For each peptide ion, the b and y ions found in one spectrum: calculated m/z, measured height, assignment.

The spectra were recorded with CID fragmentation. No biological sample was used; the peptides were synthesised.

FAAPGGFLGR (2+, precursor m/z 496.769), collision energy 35
> [175.119:1] [y1]
> [219.113:32] [b2]
> [232.140:1] [y2]
> [290.150:32] [b3]
> [345.224:2] [y3]
> [352.198:52] [y7^2+]
> [387.716:66] [y8^2+]
> [423.235:1] [y9^2+]
> [444.224:1] [b5]
> [492.293:1] [y4]
> [501.246:1] [b6]
> [549.314:2] [y5]
> [606.336:4] [y6]
> [648.314:1] [b7]
> [703.389:100] [y7]
> [761.398:1] [b8]
> [774.426:19] [y8]
> [818.420:1] [b9]
> [845.463:1] [y9]

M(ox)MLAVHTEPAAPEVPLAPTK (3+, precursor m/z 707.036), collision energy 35
> [248.160:1] [y2]
> [265.171:1] [y5^2+]
> [279.083:3] [b2]
> [345.213:9] [y3]
> [350.169:1] [b6^2+]
> [363.231:1] [y7^2+]
> [392.167:2] [b3]
> [416.250:3] [y4]
> [427.753:3] [y8^2+]
> [463.204:3] [b4]
> [465.215:7] [b8^2+]
> [476.279:100] [y9^2+]
> [511.798:16] [y10^2+]
> [513.741:5] [b9^2+]
> [529.334:6] [y5]
> [547.316:2] [y11^2+]
> [549.260:28] [b10^2+]
> [562.273:7] [b5]
> [584.778:98] [b11^2+]
> [595.843:41] [y12^2+]
> [626.387:67] [y6]
> [633.305:10] [b12^2+]
> [660.364:8] [y13^2+]
> [697.826:61] [b13^2+]
> [699.332:22] [b6]
> [725.456:15] [y7]
> [747.360:37] [b14^2+]
> [779.417:8] [y15^2+]
> [795.886:3] [b15^2+]
> [800.379:11] [b7]
> [828.951:12] [y16^2+]
> [854.498:12] [y8]
> [864.470:11] [y17^2+]
> [887.947:8] [b17^2+]
> [921.012:19] [y18^2+]
> [929.422:29] [b8]
> [936.473:4] [b18^2+]
> [951.551:93] [y9]
> [986.532:4] [y19^2+]
> [986.997:4] [b19^2+]
> [1022.588:10] [y10]
> [1026.475:2] [b9]
> [1093.625:4] [y11]
> [1097.512:15] [b10]
> [1168.549:58] [b11]
> [1190.678:3] [y12]
> [1265.602:1] [b12]
> [1319.721:1] [y13]
> [1493.713:2] [b14]

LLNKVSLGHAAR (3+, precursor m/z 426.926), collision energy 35
> [159.100:1] [y3^2+]
> [175.119:5] [y1]
> [227.175:37] [b2]
> [227.630:37] [y4^2+]
> [235.160:1] [b4^2+]
> [246.156:6] [y2]
> [256.140:11] [y5^2+]
> [312.682:8] [y6^2+]
> [317.193:24] [y3]
> [328.211:4] [b6^2+]
> [341.218:7] [b3]
> [356.198:12] [y7^2+]
> [405.733:28] [y8^2+]
> [413.263:5] [b8^2+]
> [454.252:12] [y4]
> [469.313:17] [b4]
> [469.780:17] [y9^2+]
> [481.793:12] [b9^2+]
> [511.274:21] [y5]
> [526.802:100] [y10^2+]
> [568.382:5] [b5]
> [583.344:27] [y11^2+]
> [624.358:6] [y6]
> [655.414:8] [b6]
> [711.390:18] [y7]
> [768.498:2] [b7]
> [810.458:12] [y8]
> [825.519:5] [b8]
> [938.553:1] [y9]

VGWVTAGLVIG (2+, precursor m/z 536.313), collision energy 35
> [157.097:1] [b2]
> [189.123:17] [y2]
> [288.192:19] [y3]
> [343.176:8] [b3]
> [401.276:25] [y4]
> [442.245:100] [b4]
> [458.297:43] [y5]
> [529.334:11] [y6]
> [543.293:3] [b5]
> [614.330:20] [b6]
> [630.382:47] [y7]
> [671.351:6] [b7]
> [729.451:6] [y8]
> [784.435:44] [b8]
> [883.504:86] [b9]
> [915.530:1] [y9]

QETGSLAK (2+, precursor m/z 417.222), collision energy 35
> [147.113:23] [y1]
> [218.150:32] [y2]
> [258.108:17] [b2]
> [288.671:51] [y6^2+]
> [331.234:50] [y3]
> [353.193:6] [y7^2+]
> [359.156:43] [b3]
> [418.266:1] [y4]
> [475.287:93] [y5]
> [503.210:14] [b5]
> [576.335:100] [y6]
> [687.331:9] [b7]
> [705.378:5] [y7]

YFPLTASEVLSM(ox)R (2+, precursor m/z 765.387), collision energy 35
> [311.139:3] [b2]
> [322.154:1] [y2]
> [408.192:1] [b3]
> [409.186:10] [y3]
> [419.210:1] [y7^2+]
> [505.253:1] [y9^2+]
> [521.276:1] [b4]
> [522.270:6] [y4]
> [610.321:100] [y11^2+]
> [621.339:5] [y5]
> [622.324:3] [b5]
> [683.855:3] [y12^2+]
> [693.361:4] [b6]
> [750.381:4] [y6]
> [780.393:1] [b7]
> [837.413:11] [y7]
> [908.451:9] [y8]
> [909.435:5] [b8]
> [1008.504:4] [b9]
> [1009.498:11] [y9]
> [1121.588:8] [b10]
> [1122.582:6] [y10]
> [1208.620:1] [b11]
> [1219.635:14] [y11]
> [1355.655:1] [b12]

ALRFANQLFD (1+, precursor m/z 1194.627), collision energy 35
> [341.230:1] [b3]
> [488.298:2] [b4]
> [559.335:2] [b5]
> [636.299:1] [y5]
> [673.378:11] [b6]
> [801.437:9] [b7]
> [854.404:3] [y7]
> [914.521:17] [b8]
> [1010.505:12] [y8]
> [1061.589:100] [b9]

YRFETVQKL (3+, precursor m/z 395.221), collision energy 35
> [130.602:2] [y2^2+]
> [132.102:9] [y1]
> [160.589:1] [b2^2+]
> [194.631:6] [y3^2+]
> [260.197:19] [y2]
> [320.172:32] [b2]
> [388.255:3] [y3]
> [398.703:64] [b6^2+]
> [432.745:11] [y7^2+]
> [462.732:11] [b7^2+]
> [467.240:11] [b3]
> [487.324:100] [y4]
> [510.795:7] [y8^2+]
> [526.780:82] [b8^2+]
> [588.372:65] [y5]
> [596.283:76] [b4]
> [697.330:53] [b5]
> [717.414:1] [y6]
> [796.399:6] [b6]
> [864.483:1] [y7]
> [924.457:7] [b7]

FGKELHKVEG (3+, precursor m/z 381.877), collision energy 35
> [167.100:1] [b3^2+]
> [205.082:7] [y2]
> [205.097:7] [b2]
> [285.156:24] [y5^2+]
> [288.163:2] [b5^2+]
> [304.150:4] [y3]
> [333.192:10] [b3]
> [341.698:100] [y6^2+]
> [356.692:13] [b6^2+]
> [406.219:2] [y7^2+]
> [420.740:6] [b7^2+]
> [432.245:22] [y4]
> [462.235:47] [b4]
> [470.267:20] [y8^2+]
> [470.274:20] [b8^2+]
> [498.777:60] [y9^2+]
> [534.795:9] [b9^2+]
> [569.304:9] [y5]
> [575.319:3] [b5]
> [682.388:2] [y6]
> [712.378:1] [b6]
> [811.431:2] [y7]
> [840.473:1] [b7]

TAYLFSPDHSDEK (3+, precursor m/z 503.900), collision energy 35
> [147.113:1] [y1]
> [173.092:28] [b2]
> [276.155:19] [y2]
> [308.140:1] [y5^2+]
> [336.155:25] [b3]
> [365.654:1] [y6^2+]
> [391.182:1] [y3]
> [414.180:6] [y7^2+]
> [449.239:16] [b4]
> [457.696:21] [y8^2+]
> [478.214:1] [y4]
> [516.743:1] [b9^2+]
> [531.230:82] [y9^2+]
> [560.259:1] [b10^2+]
> [587.772:100] [y10^2+]
> [596.308:6] [b5]
> [615.273:1] [y5]
> [617.772:23] [b11^2+]
> [682.294:1] [b12^2+]
> [683.340:2] [b6]
> [704.823:14] [y12^2+]
> [730.300:1] [y6]
> [780.393:1] [b7]
> [827.353:4] [y7]
> [895.420:1] [b8]
> [914.385:2] [y8]
> [1061.453:1] [y9]

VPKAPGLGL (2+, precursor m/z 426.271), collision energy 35
> [132.102:1] [y1]
> [189.123:6] [y2]
> [197.128:4] [b2]
> [247.160:1] [b5^2+]
> [275.671:1] [b6^2+]
> [302.207:1] [y3]
> [325.223:2] [b3]
> [328.211:1] [y7^2+]
> [332.213:1] [b7^2+]
> [359.229:1] [y4]
> [360.724:5] [b8^2+]
> [376.737:100] [y8^2+]
> [396.261:3] [b4]
> [456.282:5] [y5]
> [493.313:1] [b5]
> [527.319:3] [y6]
> [550.335:1] [b6]
> [655.414:19] [y7]
> [663.419:11] [b7]
> [720.440:3] [b8]
> [752.466:17] [y8]

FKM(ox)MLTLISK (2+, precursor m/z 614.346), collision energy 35
> [234.145:7] [y2]
> [276.171:25] [b2]
> [281.184:1] [y5^2+]
> [334.169:1] [b5^2+]
> [347.229:5] [y3]
> [403.246:1] [y7^2+]
> [423.206:7] [b3]
> [441.235:5] [b7^2+]
> [460.313:8] [y4]
> [497.777:3] [b8^2+]
> [540.811:22] [y9^2+]
> [541.293:22] [b9^2+]
> [554.247:8] [b4]
> [561.361:19] [y5]
> [667.331:11] [b5]
> [674.445:13] [y6]
> [768.378:4] [b6]
> [805.485:37] [y7]
> [881.462:7] [b7]
> [952.521:100] [y8]
> [994.546:20] [b8]
> [1080.616:6] [y9]
> [1081.578:14] [b9]

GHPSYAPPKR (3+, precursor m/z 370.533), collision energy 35
> [175.119:1] [y1]
> [190.090:1] [b4^2+]
> [195.088:21] [b2]
> [200.637:1] [y3^2+]
> [249.163:5] [y4^2+]
> [271.622:1] [b5^2+]
> [284.682:1] [y5^2+]
> [292.140:2] [b3]
> [303.214:1] [y2]
> [307.140:1] [b6^2+]
> [355.666:1] [b7^2+]
> [366.214:1] [y6^2+]
> [379.172:1] [b4]
> [400.267:3] [y3]
> [404.193:1] [b8^2+]
> [409.730:2] [y7^2+]
> [458.256:100] [y8^2+]
> [468.240:1] [b9^2+]
> [497.319:7] [y4]
> [542.236:1] [b5]
> [568.357:1] [y5]
> [613.273:3] [b6]
> [731.420:1] [y6]
> [807.378:1] [b8]
> [818.452:1] [y7]

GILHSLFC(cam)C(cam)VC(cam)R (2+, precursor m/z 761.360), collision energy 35
> [284.197:2] [b3]
> [311.190:1] [b6^2+]
> [335.150:4] [y2]
> [384.724:1] [b7^2+]
> [421.256:15] [b4]
> [434.218:2] [y3]
> [451.177:1] [y6^2+]
> [508.288:15] [b5]
> [551.236:2] [y8^2+]
> [594.249:12] [y4]
> [594.289:12] [b10^2+]
> [619.765:80] [y9^2+]
> [621.372:21] [b6]
> [674.304:3] [b11^2+]
> [676.307:40] [y10^2+]
> [732.849:13] [y11^2+]
> [754.279:23] [y5]
> [768.440:5] [b7]
> [901.348:62] [y6]
> [928.471:8] [b8]
> [1014.432:47] [y7]
> [1088.502:4] [b9]
> [1101.464:100] [y8]
> [1187.570:6] [b10]
> [1238.523:19] [y9]
> [1347.601:6] [b11]
> [1351.607:2] [y10]
> [1464.691:1] [y11]